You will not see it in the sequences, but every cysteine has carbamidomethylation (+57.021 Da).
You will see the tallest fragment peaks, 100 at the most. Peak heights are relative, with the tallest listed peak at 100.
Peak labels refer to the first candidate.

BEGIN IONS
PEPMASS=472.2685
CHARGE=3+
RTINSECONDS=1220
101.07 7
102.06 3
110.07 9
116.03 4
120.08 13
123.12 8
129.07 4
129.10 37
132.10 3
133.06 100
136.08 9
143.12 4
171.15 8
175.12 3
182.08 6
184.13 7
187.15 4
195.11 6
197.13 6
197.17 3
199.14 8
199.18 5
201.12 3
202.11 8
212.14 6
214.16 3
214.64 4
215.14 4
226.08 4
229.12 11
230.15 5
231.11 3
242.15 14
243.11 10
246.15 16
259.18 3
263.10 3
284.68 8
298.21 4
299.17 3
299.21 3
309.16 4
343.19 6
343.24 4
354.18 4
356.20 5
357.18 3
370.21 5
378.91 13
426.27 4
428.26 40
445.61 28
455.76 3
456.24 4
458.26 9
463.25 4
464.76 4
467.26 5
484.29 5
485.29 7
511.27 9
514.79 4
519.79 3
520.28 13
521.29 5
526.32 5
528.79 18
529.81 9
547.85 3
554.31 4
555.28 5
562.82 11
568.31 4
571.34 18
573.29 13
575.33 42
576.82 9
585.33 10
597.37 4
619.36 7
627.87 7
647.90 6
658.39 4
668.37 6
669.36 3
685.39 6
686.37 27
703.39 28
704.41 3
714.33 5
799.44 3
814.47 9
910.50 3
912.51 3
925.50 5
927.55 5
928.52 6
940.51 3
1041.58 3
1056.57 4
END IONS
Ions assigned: 133.06: y1 | 246.15: y2 | 230.15: b2 | 343.24: b3 | 458.26: b4 | 573.29: b5 | 686.37: b6 | 814.47: b7 | 928.52: b8 | 464.76: b8++ | 1056.57: b9 | 528.79: b9++ | 116.03: y1-NH3 | 229.12: y2-NH3 | 940.51: y8-NH3 | 212.14: b2-H2O | 555.28: b5-H2O | 668.37: b6-H2O | 910.50: b8-H2O | 455.76: b8-H2O++ | 456.24: b8-NH3++ | 519.79: b9-H2O++ | 520.28: b9-NH3++ | 576.82: b10-NH3++ | 356.20: internal-NQI | 484.29: internal-LKNQ | 101.07: immonium Q
ID: KTIDDLKNQILN 99%
PTMs: none
Theoretical neutral mass: 1413.7827 Da
Mass error: +0.7 ppm
Source protein: Keratin, type I cytoskeletal 10 (KRT10, P13645)
Location: 201-212
Taxon: Homo sapiens
Specificity: one end was not made by the enzyme

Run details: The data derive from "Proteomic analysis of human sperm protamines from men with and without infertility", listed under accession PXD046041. Species: Homo sapiens. The protein sample was treated with chymotrypsin for digestion. The mass spectrometer used for acquisition was Orbitrap Fusion Lumos.